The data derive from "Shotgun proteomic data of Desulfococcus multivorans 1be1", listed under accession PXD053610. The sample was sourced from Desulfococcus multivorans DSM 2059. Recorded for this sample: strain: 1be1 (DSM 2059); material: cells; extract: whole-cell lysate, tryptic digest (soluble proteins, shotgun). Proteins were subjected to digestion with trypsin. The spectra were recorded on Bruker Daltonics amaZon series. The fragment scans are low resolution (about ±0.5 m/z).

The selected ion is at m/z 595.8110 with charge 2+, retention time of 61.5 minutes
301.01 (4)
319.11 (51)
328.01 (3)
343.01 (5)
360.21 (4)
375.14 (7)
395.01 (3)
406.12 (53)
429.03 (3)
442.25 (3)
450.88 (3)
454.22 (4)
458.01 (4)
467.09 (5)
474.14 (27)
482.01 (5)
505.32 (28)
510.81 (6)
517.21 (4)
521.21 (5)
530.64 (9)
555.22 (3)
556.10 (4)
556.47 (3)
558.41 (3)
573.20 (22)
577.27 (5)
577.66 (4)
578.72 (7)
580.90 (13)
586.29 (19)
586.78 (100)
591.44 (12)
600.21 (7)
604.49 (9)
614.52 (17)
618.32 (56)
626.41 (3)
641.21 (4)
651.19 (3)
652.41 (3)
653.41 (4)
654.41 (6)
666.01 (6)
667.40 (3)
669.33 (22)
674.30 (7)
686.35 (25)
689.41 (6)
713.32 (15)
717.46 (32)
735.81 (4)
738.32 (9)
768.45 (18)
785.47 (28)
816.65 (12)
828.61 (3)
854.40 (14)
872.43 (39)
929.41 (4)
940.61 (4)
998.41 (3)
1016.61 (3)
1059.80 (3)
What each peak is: 586.78: precursor-H2O(2+), 618.32: y6, 406.12: y4, 319.11: y3, 872.43: b8, 717.46: y7, 785.47: b7, 505.32: y5, 474.14: b4, 686.35: b6, 669.33: b6-NH3, 573.20: b5, 768.45: b7-NH3, 854.40: b8-H2O, 816.65: y8, 375.14: b3, 929.41: b9, 555.22: b5-H2O, 1016.61: b10, 998.41: b10-H2O
Candidate sequences:
1) MNEVVIVSGSR [high]
Modifications: none
Molecular formula: C49H87N15O17S
Theoretical neutral mass: 1189.6125 Da
Cleavages seen: 8 of 10
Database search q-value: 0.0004
Organism: Desulfococcus multivorans
Precursor neutral mass: 1189.607 Da
Order taken from the database: M1-E3